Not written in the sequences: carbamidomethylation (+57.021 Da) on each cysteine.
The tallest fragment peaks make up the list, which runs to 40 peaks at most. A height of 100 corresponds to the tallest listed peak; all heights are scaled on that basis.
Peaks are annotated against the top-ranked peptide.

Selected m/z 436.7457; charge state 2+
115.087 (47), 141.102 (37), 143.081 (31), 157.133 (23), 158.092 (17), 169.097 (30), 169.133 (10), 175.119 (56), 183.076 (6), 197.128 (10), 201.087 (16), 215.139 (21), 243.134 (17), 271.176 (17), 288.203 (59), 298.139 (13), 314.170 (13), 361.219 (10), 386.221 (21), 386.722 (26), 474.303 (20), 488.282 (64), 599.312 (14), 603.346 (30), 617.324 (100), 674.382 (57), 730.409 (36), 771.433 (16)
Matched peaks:
- y1, 175.12
- y2, 288.20
- y4, 488.28
- y5, 617.32
- y6, 730.41
- b2, 143.08
- y1-NH3, 158.09
- y2-NH3, 271.18
- y5-H2O, 599.31
- a2, 115.09
- internal EA-H2O, 183.08
- internal EA, 201.09
- internal IE-CO, 215.14
- internal IE, 243.13
- internal AIE, 314.17
Peptide call: AAIEAEIR - 99%
Mods: none | Molecular formula: C37H65N11O13 | Mass error: +0.6 ppm | Intensity explained: 63% | Cleavages seen: 5 of 7 | Source protein: ATP synthase subunit b (atpF, Q31RF3) | Protein positions: 53-60 | Organism: Synechococcus elongatus | Residues whose order the peaks leave open: A5-E6
Another precursor seems to contribute: VPAELVSR, charge 2, m/z 435.76; its peaks: b2 197.13, y3 361.22, y4 474.30, y5 603.35, y6 674.38, y7 771.43

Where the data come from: Taxonomy: Synechococcus elongatus PCC 7942 = FACHB-805. The proteins underwent trypsin digestion. Acquired on Q Exactive.